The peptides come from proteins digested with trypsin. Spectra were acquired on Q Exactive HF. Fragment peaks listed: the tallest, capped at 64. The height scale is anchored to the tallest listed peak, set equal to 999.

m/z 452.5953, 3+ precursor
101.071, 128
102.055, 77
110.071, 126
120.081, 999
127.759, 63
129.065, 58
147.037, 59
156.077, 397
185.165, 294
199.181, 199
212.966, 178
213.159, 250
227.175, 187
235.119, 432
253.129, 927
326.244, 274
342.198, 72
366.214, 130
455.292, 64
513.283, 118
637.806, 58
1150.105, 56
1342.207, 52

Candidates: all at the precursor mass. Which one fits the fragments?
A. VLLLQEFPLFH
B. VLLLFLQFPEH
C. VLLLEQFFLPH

Which one? C, VLLLEQFFLPH.

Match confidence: confident, 99%
Ions assigned: y1 156.077 | y2 253.129 | y3 366.214 | y4 513.283 | b2 213.159 | b3 326.244 | y2-H2O 235.119 | a2 185.165 | int(LL-CO) 199.181 | int(LL) 227.175 | imm. Q 101.071 | imm. E 102.055 | imm. H 110.071 | imm. F 120.081